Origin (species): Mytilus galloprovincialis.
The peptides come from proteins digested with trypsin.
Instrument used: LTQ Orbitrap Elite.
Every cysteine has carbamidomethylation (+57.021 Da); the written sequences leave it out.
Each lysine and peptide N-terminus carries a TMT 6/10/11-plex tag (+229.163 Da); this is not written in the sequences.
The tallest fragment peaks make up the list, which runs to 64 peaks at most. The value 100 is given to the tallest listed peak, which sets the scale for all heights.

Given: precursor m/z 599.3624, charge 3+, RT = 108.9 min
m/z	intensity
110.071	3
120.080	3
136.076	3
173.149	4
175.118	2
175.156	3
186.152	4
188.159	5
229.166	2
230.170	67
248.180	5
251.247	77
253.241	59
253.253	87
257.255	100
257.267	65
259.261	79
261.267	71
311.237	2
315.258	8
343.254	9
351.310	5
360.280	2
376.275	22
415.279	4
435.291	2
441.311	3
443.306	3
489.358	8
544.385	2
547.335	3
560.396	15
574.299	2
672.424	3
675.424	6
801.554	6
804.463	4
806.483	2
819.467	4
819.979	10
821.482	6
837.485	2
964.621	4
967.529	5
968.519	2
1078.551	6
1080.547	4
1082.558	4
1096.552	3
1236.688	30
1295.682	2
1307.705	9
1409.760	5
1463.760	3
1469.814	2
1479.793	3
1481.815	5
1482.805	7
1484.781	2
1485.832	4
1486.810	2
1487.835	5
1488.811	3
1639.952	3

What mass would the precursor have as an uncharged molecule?
1795.065 Da, which is the difference m/z − 1.00728 multiplied by 3.

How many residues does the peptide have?
Residues: 9.

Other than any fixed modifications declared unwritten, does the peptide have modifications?
No, there is none to report.

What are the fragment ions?
  376.275 y1
  489.358 y2
  560.396 y3
  675.424 y4
  804.463 y5
  967.529 y6
  343.254 b1
  415.279 b3^2
  1236.688 b6
  1307.705 b7
  1078.551 y7-H2O
  315.258 a1
  801.554 a3
  136.076 imm Y
  230.170 tag ion

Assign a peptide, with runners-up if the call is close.
LKEYEDALK
Match confidence: very high, 99%

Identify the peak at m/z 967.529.
It is y6 at m/z 967.529: the last 6 residues (YEDALK), charge 1+.

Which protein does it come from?
Mitochondrial fission 1 protein (MGAL_10B041287, A0A8B6H8V1), residues 85 to 93.

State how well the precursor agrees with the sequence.
The error is -2.6 ppm relative to the theoretical m/z of 599.3639.